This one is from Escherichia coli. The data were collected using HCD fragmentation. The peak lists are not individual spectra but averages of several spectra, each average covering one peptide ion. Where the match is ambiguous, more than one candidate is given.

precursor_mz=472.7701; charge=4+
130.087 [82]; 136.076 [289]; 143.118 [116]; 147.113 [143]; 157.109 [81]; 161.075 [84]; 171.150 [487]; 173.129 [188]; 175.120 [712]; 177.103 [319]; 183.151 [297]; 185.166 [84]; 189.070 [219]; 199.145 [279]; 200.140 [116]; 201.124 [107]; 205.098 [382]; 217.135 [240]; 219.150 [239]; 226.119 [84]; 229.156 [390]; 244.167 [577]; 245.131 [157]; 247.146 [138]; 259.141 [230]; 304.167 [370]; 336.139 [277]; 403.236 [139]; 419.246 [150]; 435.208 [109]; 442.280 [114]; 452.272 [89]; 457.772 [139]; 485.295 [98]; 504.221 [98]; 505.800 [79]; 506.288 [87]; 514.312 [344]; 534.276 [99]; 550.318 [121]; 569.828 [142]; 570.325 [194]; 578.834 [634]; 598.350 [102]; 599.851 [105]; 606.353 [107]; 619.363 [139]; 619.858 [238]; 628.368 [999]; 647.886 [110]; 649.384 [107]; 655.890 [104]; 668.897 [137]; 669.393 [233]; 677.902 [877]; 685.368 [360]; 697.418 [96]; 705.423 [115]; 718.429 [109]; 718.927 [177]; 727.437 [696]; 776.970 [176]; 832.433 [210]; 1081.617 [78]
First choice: MGFVVVVELTQRPTRR
How sure: 99%
Molecular formula: C83H142N26O22S
Theoretical neutral mass: 1887.0513 Da
Share of listed intensity explained: 66%
Bonds covered: 9 of 15
From protein: Ribonuclease R (rnr, P21499)
Position in protein: 188-203
Identified fragments:
175.12 y1
457.77 y7^2
514.31 y8^2
578.83 y9^2
628.37 y10^2
419.25 y10^3
677.90 y11^2
452.27 y11^3
727.44 y12^2
485.30 y12^3
776.97 y13^2
189.07 b2
336.14 b3
435.21 b4
534.28 b5
157.11 y1-18
505.80 y8-17^2
569.83 y9-18^2
570.33 y9-17^2
619.36 y10-18^2
619.86 y10-17^2
668.90 y11-18^2
669.39 y11-17^2
718.43 y12-18^2
718.93 y12-17^2
161.08 a2
506.29 a5
171.15 int(VV-28)
177.10 int(GF-28)
199.15 int(VV)
205.10 int(GF)
219.15 int(FV-28)
247.15 int(FV)
304.17 int(GFV)
403.24 int(GFVV)